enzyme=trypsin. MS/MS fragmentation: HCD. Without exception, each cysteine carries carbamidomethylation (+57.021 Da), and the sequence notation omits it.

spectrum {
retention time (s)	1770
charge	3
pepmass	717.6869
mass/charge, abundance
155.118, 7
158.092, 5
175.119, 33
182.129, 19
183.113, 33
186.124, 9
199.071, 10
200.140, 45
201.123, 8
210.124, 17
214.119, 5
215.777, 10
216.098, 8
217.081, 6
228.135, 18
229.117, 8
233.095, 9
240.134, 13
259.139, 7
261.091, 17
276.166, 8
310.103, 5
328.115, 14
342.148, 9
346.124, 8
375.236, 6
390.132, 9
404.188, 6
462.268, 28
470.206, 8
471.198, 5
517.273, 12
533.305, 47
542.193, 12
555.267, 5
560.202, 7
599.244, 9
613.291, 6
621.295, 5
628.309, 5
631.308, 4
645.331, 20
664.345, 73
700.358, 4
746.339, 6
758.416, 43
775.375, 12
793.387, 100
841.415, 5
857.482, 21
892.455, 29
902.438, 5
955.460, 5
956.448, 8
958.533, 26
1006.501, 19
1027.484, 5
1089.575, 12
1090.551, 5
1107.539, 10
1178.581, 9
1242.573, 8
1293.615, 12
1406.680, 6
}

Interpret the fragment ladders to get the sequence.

The 3+ precursor at m/z 717.6869 corresponds to a neutral mass of 2150.039 Da.

The y ladder begins at 19.018 (water plus a proton) and is read from the C-terminus:
y1 175.119: +156.101 = R
y2 276.166: +101.047 = T
y3 375.236: +99.070 = V
y4 462.268: +87.032 = S
y5 533.305: +71.037 = A
y6 664.345: +131.040 = M
y7 793.387: +129.042 = E
y8 892.455: +99.068 = V
y9 1006.501: +114.046 = N
y10 1107.539: +101.038 = T
y11 1178.581: +71.042 = A
y12 1293.615: +115.034 = D
y13 1406.680: +113.065 = L/I
Last y ion to MH+: 744.37 = unidentified residues

Together the steps give [gap 744.37]LDATNVEMASVTR, with each open stretch written as its mass. L = Leu or Ile.

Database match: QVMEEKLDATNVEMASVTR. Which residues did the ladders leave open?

Gap 744.37 -> QVMEEK (744.348)
Total: 2150.035 Da calculated, 2150.039 Da from the precursor.

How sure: 0.99
Peak annotations: 158.092 is y1-NH3, 175.119 is y1, 183.113 is internal VT-H2O, 186.124 is internal NV-CO, 200.140 is a2, 201.123 is internal VT, 210.124 is b2-H2O, 214.119 is internal NV, 216.098 is internal TN, 228.135 is b2, 229.117 is internal LD, 233.095 is internal ME-CO, 259.139 is y2-NH3, 261.091 is internal ME, 276.166 is y2, 342.148 is b3-NH3, 375.236 is y3, 390.132 is internal MEE, 462.268 is y4, 470.206 is b4-H2O, 533.305 is y5, 599.244 is b5-H2O, 621.295 is b11-H2O^2, 664.345 is y6, 775.375 is y7-H2O, 793.387 is y7, 841.415 is b7-NH3, 892.455 is y8, 955.460 is b8-H2O, 956.448 is b8-NH3, 1006.501 is y9, 1027.484 is b9-NH3, 1107.539 is y10, 1178.581 is y11, 1242.573 is b11-NH3, 1293.615 is y12, 1406.680 is y13
Further peaks fit a co-eluting peptide: ESEMTVIQLNDR, 2+, precursor 717.85. Ions: 217.081 is b2, 346.124 is b3, 404.188 is y3, 517.273 is y4, 645.331 is y5, 758.416 is y6, 857.482 is y7, 958.533 is y8, 1089.575 is y9